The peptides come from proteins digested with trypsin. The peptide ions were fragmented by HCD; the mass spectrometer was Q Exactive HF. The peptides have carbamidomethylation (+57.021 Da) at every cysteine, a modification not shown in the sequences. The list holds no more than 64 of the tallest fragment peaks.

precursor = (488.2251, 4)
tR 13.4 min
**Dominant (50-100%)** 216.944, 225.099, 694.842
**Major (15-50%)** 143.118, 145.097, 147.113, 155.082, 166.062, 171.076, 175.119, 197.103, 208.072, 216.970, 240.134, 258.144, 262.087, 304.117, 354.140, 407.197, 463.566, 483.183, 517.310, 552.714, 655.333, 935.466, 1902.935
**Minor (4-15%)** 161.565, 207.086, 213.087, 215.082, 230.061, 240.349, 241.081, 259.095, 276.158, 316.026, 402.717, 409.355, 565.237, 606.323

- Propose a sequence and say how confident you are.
    SHEETDSTKEEAAKMEK (prob. 0.99)

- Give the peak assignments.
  {"147.11": "y1", "276.16": "y2", "407.20": "y3", "606.32": "y5", "935.47": "y8", "225.10": "b2", "354.14": "b3", "483.18": "b4", "258.14": "y2-H2O", "207.09": "b2-H2O", "197.10": "a2", "304.12": "int. TDS"}